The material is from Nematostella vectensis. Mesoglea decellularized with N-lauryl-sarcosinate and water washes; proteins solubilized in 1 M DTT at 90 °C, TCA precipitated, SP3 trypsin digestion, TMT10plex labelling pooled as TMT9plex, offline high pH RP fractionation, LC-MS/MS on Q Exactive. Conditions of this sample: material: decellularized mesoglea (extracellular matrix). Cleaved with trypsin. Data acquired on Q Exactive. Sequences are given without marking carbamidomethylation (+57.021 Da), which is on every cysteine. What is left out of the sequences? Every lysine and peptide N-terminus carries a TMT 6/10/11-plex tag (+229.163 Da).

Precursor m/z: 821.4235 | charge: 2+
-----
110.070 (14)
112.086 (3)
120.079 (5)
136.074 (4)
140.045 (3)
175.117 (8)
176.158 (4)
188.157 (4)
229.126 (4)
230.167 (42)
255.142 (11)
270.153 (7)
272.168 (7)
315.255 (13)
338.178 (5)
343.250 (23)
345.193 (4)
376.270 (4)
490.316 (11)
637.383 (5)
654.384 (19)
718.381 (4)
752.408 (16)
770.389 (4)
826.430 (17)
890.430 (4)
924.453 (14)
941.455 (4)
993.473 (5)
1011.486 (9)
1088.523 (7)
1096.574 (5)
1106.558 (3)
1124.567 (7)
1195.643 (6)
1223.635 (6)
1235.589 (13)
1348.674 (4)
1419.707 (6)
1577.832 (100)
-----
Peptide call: LFFDGDSIVM[Oxidation]PR (99%)
Mods: oxidation on M10
Molecular formula: C72[13C]4H117N16[15N]O21S
Theoretical neutral mass: 1640.8435 Da
Precursor mass error: -6.7 ppm
Explained intensity: 61%
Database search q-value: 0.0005
Protein's organism: Nematostella vectensis
Residues the ladder does not order: G5-D6
Annotated peaks: 175.12 = y1, 272.17 = y2, 718.38 = y6, 890.43 = y8, 343.25 = b1, 490.32 = b2, 637.38 = b3, 752.41 = b4, 924.45 = b6, 1011.49 = b7, 1124.57 = b8, 1223.64 = b9, 255.14 = y2-NH3, 654.38 = y6-CH4SO, 826.43 = y8-CH4SO, 941.46 = y9-CH4SO, 1088.52 = y10-CH4SO, 1235.59 = y11-CH4SO, 993.47 = b7-H2O, 1106.56 = b8-H2O, 315.26 = a1, 1096.57 = a8, 1195.64 = a9, 112.09 = immonium R-NH3, 120.08 = immonium F, 230.17 = cleaved tag